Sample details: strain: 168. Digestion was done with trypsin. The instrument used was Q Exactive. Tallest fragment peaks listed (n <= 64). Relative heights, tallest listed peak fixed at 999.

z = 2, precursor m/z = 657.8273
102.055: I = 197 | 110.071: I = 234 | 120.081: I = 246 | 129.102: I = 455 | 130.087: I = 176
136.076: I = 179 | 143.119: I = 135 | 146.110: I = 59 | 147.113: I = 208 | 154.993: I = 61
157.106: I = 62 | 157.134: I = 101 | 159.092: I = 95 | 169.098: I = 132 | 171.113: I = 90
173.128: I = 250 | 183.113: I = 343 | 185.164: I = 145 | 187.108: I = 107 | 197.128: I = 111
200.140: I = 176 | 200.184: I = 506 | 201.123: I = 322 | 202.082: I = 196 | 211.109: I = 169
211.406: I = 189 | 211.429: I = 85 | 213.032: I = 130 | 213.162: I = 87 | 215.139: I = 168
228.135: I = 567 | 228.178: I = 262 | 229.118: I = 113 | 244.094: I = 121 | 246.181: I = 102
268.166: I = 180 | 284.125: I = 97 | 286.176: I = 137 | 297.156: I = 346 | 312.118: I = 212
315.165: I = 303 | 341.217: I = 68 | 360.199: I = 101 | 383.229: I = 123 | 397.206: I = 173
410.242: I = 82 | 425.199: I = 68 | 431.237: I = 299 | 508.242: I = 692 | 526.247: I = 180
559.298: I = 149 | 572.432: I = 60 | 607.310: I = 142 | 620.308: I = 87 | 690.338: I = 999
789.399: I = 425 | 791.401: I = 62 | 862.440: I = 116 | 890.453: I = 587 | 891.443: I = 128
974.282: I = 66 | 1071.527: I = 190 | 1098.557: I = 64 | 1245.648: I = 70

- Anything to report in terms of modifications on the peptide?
  Yes. On the peptide: cyclisation to pyroglutamate on the N-terminus.

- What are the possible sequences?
  (-17.03)-QEALTVMQAANR (confidence 99%)

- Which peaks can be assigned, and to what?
  imm E = 102.055 | ALT-H2O internal = 268.166 | a3 = 284.125 | ALT internal = 286.176 | b3 = 312.118 | y3 = 360.199 | a4 = 397.206 | b4 = 425.199 | y4 = 431.237 | b5-H2O = 508.242 | b5 = 526.247 | y5 = 559.298 | b6-H2O = 607.310 | y6 = 690.338 | y7 = 789.399 | y8 = 890.453

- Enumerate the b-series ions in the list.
  b3, b4 and b5.